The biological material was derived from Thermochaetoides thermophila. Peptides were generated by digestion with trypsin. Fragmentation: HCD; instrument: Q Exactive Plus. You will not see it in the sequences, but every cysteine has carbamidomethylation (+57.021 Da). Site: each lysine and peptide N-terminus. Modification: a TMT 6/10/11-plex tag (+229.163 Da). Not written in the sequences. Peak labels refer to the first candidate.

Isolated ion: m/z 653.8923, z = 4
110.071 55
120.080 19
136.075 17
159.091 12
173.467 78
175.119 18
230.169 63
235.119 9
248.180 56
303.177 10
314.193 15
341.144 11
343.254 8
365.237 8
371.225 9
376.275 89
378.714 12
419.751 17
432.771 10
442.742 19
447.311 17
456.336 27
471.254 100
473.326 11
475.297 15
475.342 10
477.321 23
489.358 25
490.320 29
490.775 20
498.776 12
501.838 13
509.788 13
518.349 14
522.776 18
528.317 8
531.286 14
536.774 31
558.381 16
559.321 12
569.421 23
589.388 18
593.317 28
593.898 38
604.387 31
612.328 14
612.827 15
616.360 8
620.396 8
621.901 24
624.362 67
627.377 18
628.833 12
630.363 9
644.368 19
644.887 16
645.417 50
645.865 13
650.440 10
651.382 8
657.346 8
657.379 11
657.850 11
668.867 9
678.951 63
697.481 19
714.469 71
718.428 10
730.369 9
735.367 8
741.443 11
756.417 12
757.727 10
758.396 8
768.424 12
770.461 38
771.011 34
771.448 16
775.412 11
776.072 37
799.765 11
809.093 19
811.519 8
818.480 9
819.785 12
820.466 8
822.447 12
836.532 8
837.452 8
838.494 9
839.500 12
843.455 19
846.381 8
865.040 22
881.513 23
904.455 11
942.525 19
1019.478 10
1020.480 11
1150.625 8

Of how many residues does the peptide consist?
Peptide length = 18 residues.

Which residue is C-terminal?
Lysine, symbol K.

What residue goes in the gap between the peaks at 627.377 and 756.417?
The match is glutamate (E): gap 129.040, residue mass 129.043.

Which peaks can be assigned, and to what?
Imm-H (110.071) | Imm-F (120.080) | tag ion (230.169) | b3^2 (314.193) | y1 (376.275) | b4^2 (378.714) | b5^2 (442.742) | b6^2 (471.254) | y2 (477.321) | b2 (490.320) | y5^2 (501.838) | b7^2 (536.774) | y6^2 (558.381) | b8^2 (593.317) | y7^2 (593.898) | b3 (627.377) | b9^2 (628.833) | y4 (645.417) | y8^2 (650.440) | b10^2 (657.346) | b10^2 iso1 (657.850) | y9^2 (678.951) | y10^2 (714.469) | b4 (756.417) | y11^2 (771.011) | y12^2 (836.532) | y13^2 (865.040)

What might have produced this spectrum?
FIHEQGMLAGIAIKPATK
Probability: 0.99
Competing matches: none in contention

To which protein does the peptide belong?
Ribulose-phosphate 3-epimerase (CTHT_0003090, G0RZI6, Chaetomium thermophilum), residues 129 to 146.

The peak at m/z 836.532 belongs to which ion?
You are looking at y12^2 at m/z 836.532, which corresponds to the last 12 residues (MLAGIAIKPATK), charge 2+.